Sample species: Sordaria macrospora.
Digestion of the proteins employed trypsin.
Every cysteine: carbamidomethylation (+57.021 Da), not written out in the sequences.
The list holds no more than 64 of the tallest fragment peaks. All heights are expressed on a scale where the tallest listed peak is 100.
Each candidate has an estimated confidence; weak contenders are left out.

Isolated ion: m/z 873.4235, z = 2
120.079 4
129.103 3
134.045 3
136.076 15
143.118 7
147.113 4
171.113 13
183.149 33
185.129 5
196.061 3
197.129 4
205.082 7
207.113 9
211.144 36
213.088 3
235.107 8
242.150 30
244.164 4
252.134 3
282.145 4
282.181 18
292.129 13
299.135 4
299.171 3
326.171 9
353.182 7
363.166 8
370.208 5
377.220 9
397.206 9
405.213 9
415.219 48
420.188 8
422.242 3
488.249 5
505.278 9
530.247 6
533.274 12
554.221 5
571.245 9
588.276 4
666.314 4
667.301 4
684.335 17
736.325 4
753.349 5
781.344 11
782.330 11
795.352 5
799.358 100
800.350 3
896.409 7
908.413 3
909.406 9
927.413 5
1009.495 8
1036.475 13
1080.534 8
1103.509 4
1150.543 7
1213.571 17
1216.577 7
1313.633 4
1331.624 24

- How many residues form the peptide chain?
  18 residues in total.

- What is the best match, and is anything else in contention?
  GIAYQPGGSSANLDPLAD
Posterior probability: 0.99

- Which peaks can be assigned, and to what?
  y4: 415.219
b3: 242.150
b14: 1331.624
PLA internal: 282.181
y13: 1213.571
Imm-Y: 136.076
b2: 171.113
b5: 533.274
LDP internal: 326.171
y4-H2O: 397.206
a4: 377.220
b4: 405.213
a5: 505.278
AYQ internal: 363.166
a2: 143.118
y2: 205.082
y5: 530.247
b12: 1103.509
PGGS internal: 299.135
ANL internal: 299.171
y1: 134.045